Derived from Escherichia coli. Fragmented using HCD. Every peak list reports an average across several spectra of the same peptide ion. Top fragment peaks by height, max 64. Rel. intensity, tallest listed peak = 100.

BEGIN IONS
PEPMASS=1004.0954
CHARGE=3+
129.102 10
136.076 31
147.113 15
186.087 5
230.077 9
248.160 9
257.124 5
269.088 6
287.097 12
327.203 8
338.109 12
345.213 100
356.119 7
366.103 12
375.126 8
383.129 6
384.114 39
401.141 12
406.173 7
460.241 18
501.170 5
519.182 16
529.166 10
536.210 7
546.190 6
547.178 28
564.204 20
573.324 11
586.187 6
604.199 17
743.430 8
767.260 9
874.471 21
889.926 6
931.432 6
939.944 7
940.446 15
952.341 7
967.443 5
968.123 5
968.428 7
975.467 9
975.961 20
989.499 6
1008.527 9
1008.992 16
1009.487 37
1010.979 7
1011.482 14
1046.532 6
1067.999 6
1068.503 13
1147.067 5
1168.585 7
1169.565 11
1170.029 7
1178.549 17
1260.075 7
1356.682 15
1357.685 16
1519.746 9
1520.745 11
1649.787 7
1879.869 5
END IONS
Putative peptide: GGDGNYGYNAATEEYGNM(co2)IDMGILDPTK
Assignment confidence: 90%
Modified residues: carboxylation on M18
Formula: C127H188N32O49S2
Monoisotopic mass: 3009.2644 Da
Matched intensity: 53%
Taxon: Escherichia coli
Order not fixed by the main ion series: G1-D3, G7-I19, G22-I23
Labelled peaks:
y1-18: 129.102
immonium Y: 136.076
y1: 147.113
int. NA: 186.087
b3: 230.077
y2: 248.160
int. NAA: 257.124
b4-18: 269.088
b4: 287.097
y3-18: 327.203
y3: 345.213
b5-18: 383.129
b5-17: 384.114
b5: 401.141
int. GYNA: 406.173
y4: 460.241
a6: 536.210
b6-18: 546.190
b6-17: 547.178
b6: 564.204
y5: 573.324
b7-17: 604.199
y7: 743.430
b8-17: 767.260
y8: 874.471
b10-17: 952.341
y9: 989.499